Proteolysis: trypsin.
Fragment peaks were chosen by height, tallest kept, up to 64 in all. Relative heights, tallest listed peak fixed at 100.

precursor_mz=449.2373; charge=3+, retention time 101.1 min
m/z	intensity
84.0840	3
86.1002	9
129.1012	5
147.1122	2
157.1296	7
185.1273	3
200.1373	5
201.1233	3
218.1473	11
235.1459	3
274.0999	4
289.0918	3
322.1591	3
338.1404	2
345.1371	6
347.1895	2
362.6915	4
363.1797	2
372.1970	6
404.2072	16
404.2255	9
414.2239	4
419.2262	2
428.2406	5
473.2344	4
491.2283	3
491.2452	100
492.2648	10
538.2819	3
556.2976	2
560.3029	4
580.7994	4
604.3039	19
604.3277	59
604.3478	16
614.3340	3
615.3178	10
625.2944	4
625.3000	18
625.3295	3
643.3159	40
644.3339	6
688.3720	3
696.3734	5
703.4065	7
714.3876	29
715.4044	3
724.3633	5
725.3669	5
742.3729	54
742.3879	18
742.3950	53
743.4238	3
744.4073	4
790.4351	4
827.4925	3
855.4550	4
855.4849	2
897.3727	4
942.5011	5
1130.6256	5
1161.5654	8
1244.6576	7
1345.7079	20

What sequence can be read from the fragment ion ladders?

Precursor at m/z 449.2373 and 3+, hence neutral mass 1344.690 Da.

y ions read from the C-terminal end; the starting point is water plus a proton (19.018):
y1 147.1122: +128.0944 = K
y2 218.1473: +71.0351 = A
y3 347.1895: +129.0422 = E
y4 404.2072: +57.0177 = G
y5 491.2452: +87.0380 = S
y6 604.3277: +113.0825 = L/I
y7 703.4065: +99.0788 = V
y8 790.4351: +87.0286 = S
y ion 1130.6256: +340.1905 = residues left unassigned
y ion 1244.6576: +114.0320 = N
From: last y ion; to: whole peptide (MH+); difference: 101.04 = T

From a start of one proton (1.007), the b ions read from the N-terminal end:
b ion 372.1970: +371.1897 = residues left unassigned
b ion 643.3159: +271.1189 = a gap that could be D + R
b ion 742.3879: +99.0720 = V
b ion 855.4550: +113.0671 = L/I
b ion 942.5011: +87.0461 = S

From b 372.1970, y 1130.6256 and the neutral mass: 156.12 = R
From b 372.1970, y 790.4351 and the neutral mass: 184.07 = a gap that could be P + S

Partial sequence: TNR[184.07]SVLSGEAK. L = Leu or Ile.

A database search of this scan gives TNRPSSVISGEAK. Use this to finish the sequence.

PS accounts for the 184.07 gap (calc. 184.085).
Its calculated mass is 1344.700 Da, and the precursor gives 1344.690.

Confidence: firm
Matched peaks:
147.1122  y1
218.1473  y2
347.1895  y3
404.2072  y4
491.2452  y5
604.3277  y6
703.4065  y7
790.4351  y8
1130.6256  y11
1244.6576  y12
372.1970  b3
643.3159  b6
322.1591  b6(2+)
742.3879  b7
855.4550  b8
428.2406  b8(2+)
942.5011  b9
129.1012  y1-H2O
200.1373  y2-H2O
201.1233  y2-NH3
473.2344  y5-H2O
538.2819  b5-H2O
625.3000  b6-H2O
724.3633  b7-H2O
725.3669  b7-NH3
362.6915  b7-H2O(2+)
363.1797  b7-NH3(2+)
419.2262  b8-H2O(2+)
615.3178  a6
714.3876  a7
1345.7079  precursor
345.1371  int(SGEA)